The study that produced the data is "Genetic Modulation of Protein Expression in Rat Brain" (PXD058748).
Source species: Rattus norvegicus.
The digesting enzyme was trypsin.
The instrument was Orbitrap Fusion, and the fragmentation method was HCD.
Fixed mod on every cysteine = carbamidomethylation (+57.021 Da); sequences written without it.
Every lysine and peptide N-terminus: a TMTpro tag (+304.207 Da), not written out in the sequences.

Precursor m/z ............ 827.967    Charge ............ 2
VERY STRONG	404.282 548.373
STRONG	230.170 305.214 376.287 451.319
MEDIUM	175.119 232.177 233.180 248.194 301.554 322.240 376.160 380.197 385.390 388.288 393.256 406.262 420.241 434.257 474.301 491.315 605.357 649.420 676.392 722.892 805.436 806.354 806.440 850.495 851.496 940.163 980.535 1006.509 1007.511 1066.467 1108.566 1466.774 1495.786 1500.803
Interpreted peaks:
- y1+ +K, 451.319
- y2+ +P, 548.373
- y3+ +T, 649.420
- y5+ +SN, 850.495
- b1+ +V, 404.282
- b2+ +S, 491.315
- b3+ +N, 605.357
- b4+ +A, 676.392
- b5+ +E, 805.436
- b7+ +SN, 1006.509
- a1+, 376.287
- whole tag, 305.214
- b7+ isotope, 1007.511
Likeliest peptide: VSNAESNTPK
Confidence: 0.99
Other candidates: -
Modified residues: only the fixed ones; Molecular formula: C58[13C]14H121N15[15N]4O24; Theoretical neutral mass: 1653.9183 Da; Intensity explained: 60%; Order taken from the database: S6-N7